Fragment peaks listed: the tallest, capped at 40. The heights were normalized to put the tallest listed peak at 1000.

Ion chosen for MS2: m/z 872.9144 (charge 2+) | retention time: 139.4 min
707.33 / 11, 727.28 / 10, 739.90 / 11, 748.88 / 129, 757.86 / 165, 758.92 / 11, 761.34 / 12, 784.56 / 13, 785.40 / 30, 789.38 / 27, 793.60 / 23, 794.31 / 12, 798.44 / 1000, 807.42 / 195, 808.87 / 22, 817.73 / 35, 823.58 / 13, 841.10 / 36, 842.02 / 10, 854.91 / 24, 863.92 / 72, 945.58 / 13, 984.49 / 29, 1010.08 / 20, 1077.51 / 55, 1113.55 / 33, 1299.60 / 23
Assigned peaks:
ion	m/z
b7+	984.49
b8+	1113.55
b10+	1299.60
a6+	793.60
parent-H2O++	863.92
Peptide call: [TMT6plex]-ATASC[Carbamidomethyl]TYEGENTVL
Estimated confidence: uncertain

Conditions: Sample origin: Rattus norvegicus. enzyme=trypsin. The instrument in this experiment was Orbitrap Fusion Lumos; ions were fragmented by CID. Fragment m/z values are accurate only to about 0.5.